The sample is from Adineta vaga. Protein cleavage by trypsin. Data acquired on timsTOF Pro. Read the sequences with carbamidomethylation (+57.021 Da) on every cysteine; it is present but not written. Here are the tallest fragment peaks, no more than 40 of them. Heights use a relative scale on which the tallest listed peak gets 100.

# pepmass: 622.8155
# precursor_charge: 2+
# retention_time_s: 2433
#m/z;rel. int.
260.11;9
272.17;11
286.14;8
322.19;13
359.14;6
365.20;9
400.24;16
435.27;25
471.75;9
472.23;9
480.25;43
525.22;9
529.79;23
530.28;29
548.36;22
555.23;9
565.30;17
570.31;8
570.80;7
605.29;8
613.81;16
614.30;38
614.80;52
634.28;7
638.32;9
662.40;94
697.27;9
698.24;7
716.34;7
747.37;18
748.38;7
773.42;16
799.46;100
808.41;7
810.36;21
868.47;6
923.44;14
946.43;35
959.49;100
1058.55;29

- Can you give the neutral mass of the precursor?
  Multiplying (m/z − 1.00728) by 2 gives a neutral mass of 1243.616 Da.

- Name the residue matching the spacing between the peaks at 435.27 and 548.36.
  Here the gap is 113.09, a match for leucine or isoleucine (L/I) with its residue mass of 113.08.

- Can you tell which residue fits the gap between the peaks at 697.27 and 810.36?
  The separation is 113.09, consistent with leucine or isoleucine (L/I) at residue mass 113.08.

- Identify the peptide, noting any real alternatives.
  DAVCHNLLFR
Probability: 99%

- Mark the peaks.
  VC internal 260.11
b3 286.14
y2 322.19
HNL internal 365.20
y6^2 400.24
y3 435.27
y7^2 480.25
CHNL internal 525.22
y8^2 529.79
y8^2 13C 530.28
y4 548.36
y9^2 565.30
parent-H2O^2 613.81
parent-NH3^2 614.30
parent-NH3^2 13C 614.80
y5 662.40
b6 697.27
y6 799.46
b7 810.36
b8 923.44
y7 959.49
y8 1058.55

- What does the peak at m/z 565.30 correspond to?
  m/z 565.30 is due to y9^2, that is, the last 9 residues (AVCHNLLFR), charge 2+.

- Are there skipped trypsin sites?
  Missed sites: 0.